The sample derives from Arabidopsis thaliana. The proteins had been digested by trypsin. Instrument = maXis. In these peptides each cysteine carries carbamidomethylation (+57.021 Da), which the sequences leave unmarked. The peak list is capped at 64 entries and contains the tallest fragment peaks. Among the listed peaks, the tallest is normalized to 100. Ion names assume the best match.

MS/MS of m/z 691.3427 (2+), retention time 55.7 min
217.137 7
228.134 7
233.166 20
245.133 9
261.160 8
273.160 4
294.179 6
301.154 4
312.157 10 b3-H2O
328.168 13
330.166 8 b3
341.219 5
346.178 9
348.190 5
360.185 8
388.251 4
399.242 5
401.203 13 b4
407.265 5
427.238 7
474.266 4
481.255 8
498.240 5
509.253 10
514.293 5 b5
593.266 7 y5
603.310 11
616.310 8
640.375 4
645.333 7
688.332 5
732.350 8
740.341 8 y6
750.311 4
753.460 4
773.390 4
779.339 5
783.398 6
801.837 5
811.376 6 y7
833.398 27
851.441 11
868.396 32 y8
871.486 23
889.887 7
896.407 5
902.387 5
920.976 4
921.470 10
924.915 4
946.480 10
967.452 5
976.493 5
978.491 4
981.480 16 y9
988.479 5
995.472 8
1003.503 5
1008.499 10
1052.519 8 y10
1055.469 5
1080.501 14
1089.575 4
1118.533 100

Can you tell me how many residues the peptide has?
13 amino acid residues.

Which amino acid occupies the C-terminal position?
Arginine (R).

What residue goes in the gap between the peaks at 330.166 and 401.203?
Measured gap 71.037 versus residue mass 71.037: a match to alanine (A).

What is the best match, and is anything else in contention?
1) DTIAIGAFSAMER (99%)

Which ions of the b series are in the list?
b3, b4 and b5.

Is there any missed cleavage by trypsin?
Count: 0.